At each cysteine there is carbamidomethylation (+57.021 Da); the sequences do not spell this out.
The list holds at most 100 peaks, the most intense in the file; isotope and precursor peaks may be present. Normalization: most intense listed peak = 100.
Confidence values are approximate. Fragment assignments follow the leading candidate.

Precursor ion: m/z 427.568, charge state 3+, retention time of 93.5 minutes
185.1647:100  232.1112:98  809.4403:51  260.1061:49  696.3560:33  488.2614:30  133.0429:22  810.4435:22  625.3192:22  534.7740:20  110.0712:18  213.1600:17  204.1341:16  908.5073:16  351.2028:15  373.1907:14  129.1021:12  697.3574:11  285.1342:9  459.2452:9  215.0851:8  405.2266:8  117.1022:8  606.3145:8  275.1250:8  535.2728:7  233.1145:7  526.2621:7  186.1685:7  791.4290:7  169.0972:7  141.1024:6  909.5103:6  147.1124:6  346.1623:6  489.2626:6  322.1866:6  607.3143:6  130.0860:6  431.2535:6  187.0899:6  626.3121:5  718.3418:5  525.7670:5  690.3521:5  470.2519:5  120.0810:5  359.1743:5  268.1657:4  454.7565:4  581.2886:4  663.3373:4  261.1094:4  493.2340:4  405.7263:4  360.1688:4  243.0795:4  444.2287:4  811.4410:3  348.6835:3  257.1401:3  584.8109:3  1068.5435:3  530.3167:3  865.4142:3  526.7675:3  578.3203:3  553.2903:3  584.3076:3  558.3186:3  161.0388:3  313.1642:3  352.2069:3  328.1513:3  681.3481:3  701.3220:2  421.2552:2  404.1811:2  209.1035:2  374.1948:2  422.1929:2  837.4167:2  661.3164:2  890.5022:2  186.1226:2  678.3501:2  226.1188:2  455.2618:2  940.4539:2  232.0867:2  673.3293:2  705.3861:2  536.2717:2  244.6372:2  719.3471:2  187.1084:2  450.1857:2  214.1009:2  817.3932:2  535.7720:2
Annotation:
* 147.1124 = y1
* 204.1341 = y2
* 351.2028 = y3
* 488.2614 = y4
* 244.6372 = y4++
* 625.3192 = y5
* 313.1642 = y5++
* 696.3560 = y6
* 348.6835 = y6++
* 809.4403 = y7
* 405.2266 = y7++
* 908.5073 = y8
* 454.7565 = y8++
* 1068.5435 = y9
* 534.7740 = y9++
* 584.3076 = y10++
* 213.1600 = b2
* 373.1907 = b3
* 129.1021 = y1-H2O
* 130.0860 = y1-NH3
* 186.1226 = y2-H2O
* 187.1084 = y2-NH3
* 470.2519 = y4-H2O
* 526.2621 = y9-NH3++
* 185.1647 = a2
* 209.1035 = internal AH
* 232.1112 = internal VC-CO
* 257.1401 = internal HF-CO
* 260.1061 = internal VC
* 275.1250 = internal HH
* 285.1342 = internal HF
* 322.1866 = internal LAH
* 346.1623 = internal AHH
* 359.1743 = internal VCV
* 421.2552 = internal VLAH
* 422.1929 = internal HHF
* 444.2287 = internal CVLA
* 459.2452 = internal LAHH
* 493.2340 = internal AHHF
* 110.0712 = imm(H)
* 120.0810 = imm(F)
* 133.0429 = imm(C(cam))
* 186.1685 = a2 M+1
* 233.1145 = internal VC-CO M+1
* 261.1094 = internal VC M+1
* 352.2069 = y3 M+1
* 374.1948 = b3 M+1
* 405.7263 = y7++ M+1
* 455.2618 = y8++ M+1
* 489.2626 = y4 M+1
* 526.7675 = y9-NH3++ M+1
* 535.2728 = y9++ M+1
* 535.7720 = y9++ M+2
* 536.2717 = y9++ M+3
* 584.8109 = y10++ M+1
* 697.3574 = y6 M+1
* 810.4435 = y7 M+1
* 811.4410 = y7 M+2
* 909.5103 = y8 M+1
Peptide matches: {"LVCVLAHHFGK": 0.99}
Chemical formula: C59H93N17O13S
Monoisotopic mass: 1279.6859 Da
Explained intensity: 83%
Cleavages seen: 10 of 10
Precursor neutral mass: 1279.682 Da
Specificity: one end was not made by the enzyme
Order not shown by the fragments: none

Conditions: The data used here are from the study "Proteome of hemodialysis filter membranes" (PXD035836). Source organism: Homo sapiens. Conditions of this sample: material: hemodialysis membrane eluate; clinical group: end stage renal disease; treatment: hemodialysis; extract: chaotropic buffer elution; time: day 9; method: Orbitrap Exploris 480 with FAIMS. Proteins were subjected to digestion with trypsin. For these spectra the fragmentation method was HCD.